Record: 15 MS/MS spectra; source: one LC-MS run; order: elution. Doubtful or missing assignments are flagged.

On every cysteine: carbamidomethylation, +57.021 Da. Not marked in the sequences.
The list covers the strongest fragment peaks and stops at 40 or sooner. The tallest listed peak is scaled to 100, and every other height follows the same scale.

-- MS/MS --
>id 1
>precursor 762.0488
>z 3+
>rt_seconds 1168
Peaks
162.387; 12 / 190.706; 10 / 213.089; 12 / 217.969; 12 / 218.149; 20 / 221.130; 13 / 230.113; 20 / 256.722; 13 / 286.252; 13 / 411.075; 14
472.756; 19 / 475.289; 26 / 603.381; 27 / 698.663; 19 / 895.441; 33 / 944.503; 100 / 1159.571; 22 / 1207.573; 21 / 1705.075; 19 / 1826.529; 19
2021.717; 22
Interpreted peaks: y9 944.503, b8 895.441, y6 603.381, y5 475.289, b11-18 1207.573, y2 218.149, internal-TQ 230.113, y9(2+) 472.756
Peptide call: KTCTSVAFTQTNPEDKGSLAK at M+1 (prob. 0.90)
Modified residues: only the fixed ones
Backbone bonds with an ion: 5 of 20
Neutral mass: 2283.125 Da (M+1 peak)

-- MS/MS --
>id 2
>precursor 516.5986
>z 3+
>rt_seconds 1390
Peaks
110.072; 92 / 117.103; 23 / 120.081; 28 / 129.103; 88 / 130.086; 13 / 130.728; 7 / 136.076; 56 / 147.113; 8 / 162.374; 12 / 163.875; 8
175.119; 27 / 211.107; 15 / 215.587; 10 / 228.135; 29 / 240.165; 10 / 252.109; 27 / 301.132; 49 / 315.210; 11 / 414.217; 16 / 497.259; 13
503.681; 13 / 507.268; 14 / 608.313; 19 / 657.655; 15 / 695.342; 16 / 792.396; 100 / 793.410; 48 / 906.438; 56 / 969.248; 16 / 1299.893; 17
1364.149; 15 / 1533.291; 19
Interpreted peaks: y7 792.396, imm H 110.072, y8 906.438, imm Y 136.076, b2 228.135, imm F 120.081, internal-HN 252.109, y1 175.119, y5 608.313, y6 695.342, b2-17 211.107, y4 507.268
Peptide call: VQIYHNPSTNAFR at M+1 (prob. 0.99)
Modified residues: none
Backbone bonds with an ion: 7 of 12
Neutral mass: 1546.774 Da (M+1 peak)

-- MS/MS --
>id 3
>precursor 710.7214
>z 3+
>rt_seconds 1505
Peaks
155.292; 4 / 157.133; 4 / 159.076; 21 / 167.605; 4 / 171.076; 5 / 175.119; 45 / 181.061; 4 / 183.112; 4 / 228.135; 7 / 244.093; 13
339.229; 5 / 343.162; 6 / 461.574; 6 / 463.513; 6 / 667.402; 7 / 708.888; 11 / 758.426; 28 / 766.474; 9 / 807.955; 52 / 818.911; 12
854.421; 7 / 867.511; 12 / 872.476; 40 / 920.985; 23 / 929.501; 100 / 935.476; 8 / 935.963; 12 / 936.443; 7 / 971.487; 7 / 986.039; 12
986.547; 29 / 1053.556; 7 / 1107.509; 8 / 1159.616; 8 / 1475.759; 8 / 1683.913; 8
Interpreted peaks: y15(2+) 929.501, y13(2+) 807.955, y1 175.119, y14(2+) 872.476, y16(2+)+i 986.547, y12(2+) 758.426, y15-17(2+) 920.985, b2 159.076, internal-NE 244.093, y7 867.511, y16(2+) 986.039, y11(2+) 708.888, y6 766.474, y9 1159.616, y5 667.402, internal-IN 228.135, internal-NEV 343.162
Peptide call: SAINEVVTREYTVNIHKR at M+1 (prob. 0.99)
Modified residues: none
Backbone bonds with an ion: 11 of 17
Neutral mass: 2129.142 Da (M+1 peak)

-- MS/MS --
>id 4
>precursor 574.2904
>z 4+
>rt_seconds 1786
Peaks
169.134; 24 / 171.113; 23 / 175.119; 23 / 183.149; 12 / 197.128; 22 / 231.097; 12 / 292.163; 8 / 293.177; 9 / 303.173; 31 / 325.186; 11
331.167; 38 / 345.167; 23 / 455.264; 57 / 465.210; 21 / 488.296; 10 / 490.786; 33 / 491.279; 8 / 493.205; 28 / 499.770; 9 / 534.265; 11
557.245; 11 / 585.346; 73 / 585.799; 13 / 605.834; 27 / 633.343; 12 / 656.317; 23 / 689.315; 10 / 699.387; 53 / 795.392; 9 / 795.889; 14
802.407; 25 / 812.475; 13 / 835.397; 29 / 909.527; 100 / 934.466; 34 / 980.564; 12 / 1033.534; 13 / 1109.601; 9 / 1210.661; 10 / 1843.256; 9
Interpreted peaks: y8 934.466, y7 835.397, y14(2+)+i 795.889, y9 1033.534, y10(2+) 585.799, b6 633.343, b5 534.265, y14(2+) 795.392, b2 292.163
Peptide call: YKQGGVASGFQHVVTNEMNVK at M+1 (prob. 0.90)
Modified residues: none
Backbone bonds with an ion: 8 of 20
Neutral mass: 2293.132 Da (M+1 peak)

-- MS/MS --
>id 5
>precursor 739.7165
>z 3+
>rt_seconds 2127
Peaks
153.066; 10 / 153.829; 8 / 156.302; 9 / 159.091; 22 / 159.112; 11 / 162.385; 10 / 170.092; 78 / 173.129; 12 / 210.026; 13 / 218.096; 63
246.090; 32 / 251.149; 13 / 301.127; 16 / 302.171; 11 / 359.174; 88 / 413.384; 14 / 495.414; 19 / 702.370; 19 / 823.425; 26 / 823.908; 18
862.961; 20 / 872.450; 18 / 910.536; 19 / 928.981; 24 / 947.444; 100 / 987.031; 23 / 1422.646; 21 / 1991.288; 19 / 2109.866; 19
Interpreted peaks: y8 947.444, b3 359.174, a2 218.096, b2 246.090, y17(2+) 928.981, y16(2+) 872.450, internal-HI 251.149
Peptide call: NMLLVGVHGPHIPCEEVSVK at M+2 (prob. 0.60); else something else (prob. 0.40)
Neutral mass: 2216.128 Da (M+2 peak)

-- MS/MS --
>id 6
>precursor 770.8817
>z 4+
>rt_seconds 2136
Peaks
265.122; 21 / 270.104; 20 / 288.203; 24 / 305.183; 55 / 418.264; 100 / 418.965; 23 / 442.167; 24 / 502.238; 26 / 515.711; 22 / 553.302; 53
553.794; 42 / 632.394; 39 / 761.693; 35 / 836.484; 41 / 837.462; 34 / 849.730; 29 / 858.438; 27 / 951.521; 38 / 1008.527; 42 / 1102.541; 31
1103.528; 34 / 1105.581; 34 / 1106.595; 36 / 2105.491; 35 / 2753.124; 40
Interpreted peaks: y4 418.264, y3 305.183, y11(2+) 553.302, y10 1008.527, y8 836.484, y6 632.394, y9 951.521, y11 1105.581, b10 1102.541, b9(2+) 502.238
Peptide call: KSTENDKEAVVANSTVEDGPGDGFTILSAK at M+1 (prob. 0.85); else something else (prob. 0.15)
Modified residues: none
Backbone bonds with an ion: 9 of 29
Neutral mass: 3079.498 Da (M+1 peak)

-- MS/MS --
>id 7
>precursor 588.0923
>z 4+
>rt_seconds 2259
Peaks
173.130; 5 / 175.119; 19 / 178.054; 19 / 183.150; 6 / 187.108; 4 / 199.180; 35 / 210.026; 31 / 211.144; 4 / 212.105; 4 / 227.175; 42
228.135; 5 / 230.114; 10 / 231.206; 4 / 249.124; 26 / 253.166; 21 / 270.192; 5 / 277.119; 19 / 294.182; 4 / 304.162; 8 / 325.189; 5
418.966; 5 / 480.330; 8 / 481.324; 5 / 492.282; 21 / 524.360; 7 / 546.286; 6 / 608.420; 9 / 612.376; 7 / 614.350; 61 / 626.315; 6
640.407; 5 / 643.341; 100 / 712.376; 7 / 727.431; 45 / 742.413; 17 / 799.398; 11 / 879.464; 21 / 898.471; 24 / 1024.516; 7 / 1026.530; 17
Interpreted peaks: y5 643.341, y7 879.464, b2-17 253.166, y1 175.119, y6 742.413, y8 1026.530, b5 608.420, y2 304.162, b4 480.330, b11(2+) 612.376, y4 546.286, y5-17 626.315, b2 270.192
Peptide call: IRPLKSSVITQVFHVPLEER at M+1 (prob. 0.99)
Modified residues: none
Backbone bonds with an ion: 11 of 19
Neutral mass: 2348.340 Da (M+1 peak)

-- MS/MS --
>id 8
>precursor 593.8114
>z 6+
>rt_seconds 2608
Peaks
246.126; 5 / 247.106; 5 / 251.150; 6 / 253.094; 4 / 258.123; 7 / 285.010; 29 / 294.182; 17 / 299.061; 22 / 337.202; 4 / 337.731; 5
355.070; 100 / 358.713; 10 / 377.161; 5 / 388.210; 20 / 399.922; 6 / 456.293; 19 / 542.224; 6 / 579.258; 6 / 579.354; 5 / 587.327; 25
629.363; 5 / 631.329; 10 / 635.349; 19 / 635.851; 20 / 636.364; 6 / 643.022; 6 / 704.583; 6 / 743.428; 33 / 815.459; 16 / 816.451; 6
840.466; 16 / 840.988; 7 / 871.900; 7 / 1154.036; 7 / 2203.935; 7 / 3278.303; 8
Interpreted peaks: b3 388.210, y2 294.182, b8 815.459, b6 631.329, b2 251.150
Peptide call: LHHVSGLAWIDEHTLVTTSHDASVKQWTLKF at M+1 (prob. 0.60); else something else (prob. 0.40)
Neutral mass: 3556.825 Da (M+1 peak)

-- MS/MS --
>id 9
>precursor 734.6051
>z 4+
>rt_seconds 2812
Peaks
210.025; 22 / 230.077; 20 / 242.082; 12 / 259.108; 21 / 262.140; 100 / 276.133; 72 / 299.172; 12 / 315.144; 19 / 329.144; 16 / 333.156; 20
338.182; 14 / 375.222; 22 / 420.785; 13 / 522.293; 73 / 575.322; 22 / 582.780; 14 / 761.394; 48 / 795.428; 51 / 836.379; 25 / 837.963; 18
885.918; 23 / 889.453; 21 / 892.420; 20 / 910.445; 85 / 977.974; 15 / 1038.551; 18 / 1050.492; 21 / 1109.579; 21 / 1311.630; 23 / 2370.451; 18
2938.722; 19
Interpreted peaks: y2 262.140, y8 910.445, y4 522.293, b2 276.133, y7 795.428, y15(2+) 836.379, y12 1311.630, y16(2+) 885.918, y3 375.222, b2-17 259.108, y10 1109.579, internal-ND 230.077, b3 333.156, b3-18 315.144, y9 1038.551, internal-VND 329.144, internal-QGL 299.172
Peptide call: FQGLKFEWQVNDMSDAKDSSVFIDK at M+1 (prob. 0.98)
Modified residues: none
Backbone bonds with an ion: 12 of 24
Neutral mass: 2934.391 Da (M+1 peak)

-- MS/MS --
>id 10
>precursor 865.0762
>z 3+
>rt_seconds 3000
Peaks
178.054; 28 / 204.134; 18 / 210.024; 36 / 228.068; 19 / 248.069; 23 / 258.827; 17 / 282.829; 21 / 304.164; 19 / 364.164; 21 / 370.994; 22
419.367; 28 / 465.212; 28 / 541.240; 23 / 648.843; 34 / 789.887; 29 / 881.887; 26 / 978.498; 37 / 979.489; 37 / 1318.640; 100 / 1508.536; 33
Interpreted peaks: y12 1318.640, y4 465.212, b2 248.069, y3 364.164, y2 204.134
Peptide call: CSNDSVLAAAFHPMDANLIVTCGK at M+2 (prob. 0.60); else something else (prob. 0.40)
Neutral mass: 2592.207 Da (M+2 peak)

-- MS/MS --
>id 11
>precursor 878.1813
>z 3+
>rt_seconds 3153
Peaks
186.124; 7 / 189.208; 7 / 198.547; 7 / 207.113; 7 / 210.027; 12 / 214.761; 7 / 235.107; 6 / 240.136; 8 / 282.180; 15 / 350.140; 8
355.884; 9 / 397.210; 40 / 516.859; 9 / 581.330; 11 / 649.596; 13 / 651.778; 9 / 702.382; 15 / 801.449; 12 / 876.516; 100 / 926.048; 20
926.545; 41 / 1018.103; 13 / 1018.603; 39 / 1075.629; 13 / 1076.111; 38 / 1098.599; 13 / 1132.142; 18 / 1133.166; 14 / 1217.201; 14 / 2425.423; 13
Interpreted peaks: y15(2+) 876.516, y16(2+)+i 926.545, internal-PALD 397.210, y18(2+)+i 1018.603, y16(2+) 926.048, y20(2+) 1132.142, internal-IPA 282.180, y19(2+) 1075.629, y18(2+) 1018.103, internal-PALDAL 581.330
Peptide call: SIPALDALVPINTDQKIGIDIIRR at M+1 (prob. 0.60); else something else (prob. 0.40)
Neutral mass: 2631.522 Da (M+1 peak)

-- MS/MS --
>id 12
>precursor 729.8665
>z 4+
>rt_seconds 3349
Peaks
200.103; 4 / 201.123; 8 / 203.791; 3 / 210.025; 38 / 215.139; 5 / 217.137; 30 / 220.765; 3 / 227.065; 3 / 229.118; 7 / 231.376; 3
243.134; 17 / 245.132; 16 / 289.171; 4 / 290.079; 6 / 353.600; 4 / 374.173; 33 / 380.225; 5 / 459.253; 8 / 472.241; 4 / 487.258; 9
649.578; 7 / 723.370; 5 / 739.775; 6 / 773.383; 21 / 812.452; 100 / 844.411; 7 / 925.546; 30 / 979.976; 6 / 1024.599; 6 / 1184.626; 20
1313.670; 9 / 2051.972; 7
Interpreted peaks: y6 812.452, b3 374.173, y7 925.546, a2 217.137, y12(2+) 773.383, y9 1184.626, internal-LE 243.134, b2 245.132, b4 487.258, y10 1313.670, internal-VT 201.123, y3 459.253, internal-DL 229.118, b7 844.411, y16(2+) 979.976, y8 1024.599, internal-EC 290.079, internal-LE-28 215.139, internal-AQ 200.103
Peptide call: MLEIIEDLDAQVTMECVIPQKFHR at M+1 (prob. 0.99)
Modified residues: only the fixed ones
Backbone bonds with an ion: 12 of 23
Neutral mass: 2915.437 Da (M+1 peak)

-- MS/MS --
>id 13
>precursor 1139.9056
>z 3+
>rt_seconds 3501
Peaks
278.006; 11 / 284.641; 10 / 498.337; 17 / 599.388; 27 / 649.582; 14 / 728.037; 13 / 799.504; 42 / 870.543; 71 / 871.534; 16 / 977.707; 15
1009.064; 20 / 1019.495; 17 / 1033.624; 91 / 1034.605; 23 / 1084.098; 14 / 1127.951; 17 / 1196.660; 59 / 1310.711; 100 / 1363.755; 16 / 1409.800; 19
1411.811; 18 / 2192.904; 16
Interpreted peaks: y11 1310.711, y9 1033.624, y8 870.543, y10 1196.660, y7 799.504, y5 599.388, y12 1409.800, b9 1019.495, y4 498.337
Peptide call: GKNQAFLEMNTVDQAQTMVNYYATVTPLIR at M+1 (prob. 0.85); else something else (prob. 0.15)
Modified residues: none
Backbone bonds with an ion: 9 of 29
Neutral mass: 3416.695 Da (M+1 peak)

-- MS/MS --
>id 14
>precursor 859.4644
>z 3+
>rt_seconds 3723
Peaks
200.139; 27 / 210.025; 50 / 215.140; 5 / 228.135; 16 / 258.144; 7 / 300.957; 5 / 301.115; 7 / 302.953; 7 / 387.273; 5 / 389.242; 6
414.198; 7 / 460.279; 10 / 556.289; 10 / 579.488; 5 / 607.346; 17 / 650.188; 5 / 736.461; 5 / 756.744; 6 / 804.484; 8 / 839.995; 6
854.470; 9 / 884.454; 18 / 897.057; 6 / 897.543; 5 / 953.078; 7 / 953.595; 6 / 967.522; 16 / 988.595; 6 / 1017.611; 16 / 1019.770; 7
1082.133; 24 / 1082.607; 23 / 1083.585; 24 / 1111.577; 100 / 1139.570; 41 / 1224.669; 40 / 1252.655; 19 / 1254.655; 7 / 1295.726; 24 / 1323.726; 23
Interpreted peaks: b10 1111.577, y11 1139.570, b11 1224.669, a2 200.139, a10 1083.585, a12 1295.726, b12 1323.726, y12 1252.655, y5 607.346, y9 967.522, b2 228.135, b10(2+) 556.289, y4 460.279, b7 854.470, y2-18 258.144, y3 389.242
Peptide call: NILERLDAGEIVIGDGGFVFALEK at M+1 (prob. 0.90)
Modified residues: none
Backbone bonds with an ion: 10 of 23
Neutral mass: 2575.371 Da (M+1 peak)

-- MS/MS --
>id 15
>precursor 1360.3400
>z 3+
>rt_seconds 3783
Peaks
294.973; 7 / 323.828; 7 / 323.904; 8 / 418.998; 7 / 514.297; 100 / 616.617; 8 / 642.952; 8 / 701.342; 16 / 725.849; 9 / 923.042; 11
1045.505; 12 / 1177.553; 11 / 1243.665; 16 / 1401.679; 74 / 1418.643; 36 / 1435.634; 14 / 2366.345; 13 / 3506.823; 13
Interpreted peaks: y4 514.297, y11 1401.679, y11(2+) 701.342, b12 1243.665
Peptide call: GIAITTIKQGMEPPTFTGWFQAWDPKMWETDPLER at M+1 (prob. 0.35); else GIAITTIKQGMEPPTFTGWFQ(deam)AWDPKMWETDPLER (prob. 0.25); else something else (prob. 0.40)
The extra dalton could be deamidation or an isotope peak.
Neutral mass: 4077.998 Da (M+1 peak)

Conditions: The sample was obtained from Salmo salar. The sample: material: skin mucus; time: 7 weeks of feeding. The digest was prepared with trypsin. Recorded with HCD fragmentation (instrument: Q Exactive).